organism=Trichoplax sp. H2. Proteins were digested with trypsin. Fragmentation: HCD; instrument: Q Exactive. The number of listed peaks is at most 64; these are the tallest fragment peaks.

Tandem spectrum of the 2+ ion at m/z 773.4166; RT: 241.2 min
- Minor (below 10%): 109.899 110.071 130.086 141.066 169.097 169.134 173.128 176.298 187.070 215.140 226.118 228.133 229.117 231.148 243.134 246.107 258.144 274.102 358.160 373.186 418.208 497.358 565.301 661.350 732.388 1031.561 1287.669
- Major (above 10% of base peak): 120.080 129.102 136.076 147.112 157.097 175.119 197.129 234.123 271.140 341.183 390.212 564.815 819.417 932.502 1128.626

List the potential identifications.
1) GVNFPVISANIDATK [confident, 99%]

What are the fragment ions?
b3	271.140
y11	1128.626
a2	129.102
b2	157.097
a4	390.212
y9	932.502
y8	819.417
y11 2+	564.815
imm F	120.080
y1	147.112
int PV	197.129
int PV-CO	169.134
b4	418.208
int NI	228.133
int DA	187.070
int ID	229.117
y7	732.388
y10	1031.561
y6	661.350
y1-NH3	130.086

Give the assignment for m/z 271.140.
The ion b3 gives the peak at m/z 271.140; it corresponds to the first 3 residues (GVN), charge 1+.

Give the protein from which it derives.
5'-nucleotidase (TRIADDRAFT_32243, B3SAL2, Trichoplax adhaerens), residues 125 to 139.